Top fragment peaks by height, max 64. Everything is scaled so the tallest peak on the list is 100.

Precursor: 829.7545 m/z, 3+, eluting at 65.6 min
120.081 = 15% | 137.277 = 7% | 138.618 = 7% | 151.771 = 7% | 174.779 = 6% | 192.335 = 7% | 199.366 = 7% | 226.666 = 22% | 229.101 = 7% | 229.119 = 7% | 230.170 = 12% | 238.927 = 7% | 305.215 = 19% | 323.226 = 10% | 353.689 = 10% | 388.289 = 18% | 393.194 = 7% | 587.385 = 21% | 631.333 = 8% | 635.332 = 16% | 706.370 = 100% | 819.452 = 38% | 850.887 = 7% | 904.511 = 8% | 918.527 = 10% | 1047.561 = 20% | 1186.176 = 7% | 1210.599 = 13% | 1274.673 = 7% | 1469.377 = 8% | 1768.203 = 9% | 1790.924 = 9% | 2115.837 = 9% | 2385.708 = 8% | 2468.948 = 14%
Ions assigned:
y8 1210.599
b4 635.332
b5 +A 706.370
b6 +I 819.452
b7 +V 918.527
b8 +E 1047.561
y2-H2O 229.119
int(PM) 229.101
int(PGK(+304.21)) 587.385
tag ion 305.215
Match: (+304.21)-SGDAAIVEMVPGK(+304.21)PMC(+45.99)VE
Match probability: 0.90
Modified residues: a TMTpro tag on the N-terminus, a TMTpro tag on K13 and methylthio (MMTS) blocking on C16
Formula: C94[13C]14H181N21[15N]4O32S4
Calculated monoisotopic mass: 2486.2538 Da
Precursor mass error: -4.9 ppm
Cleavages seen: 6 of 17
Protein match: Elongation factor 1-alpha 2 (EEF1A2, Q05639)
Protein positions: 396-413
Neutral mass: 2486.242 Da
Termini: one end was not made by the enzyme

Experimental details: This one is from Homo sapiens. The protein sample was treated with trypsin for digestion. The fragmentation method was HCD, and the measurements were made on Orbitrap Exploris 480.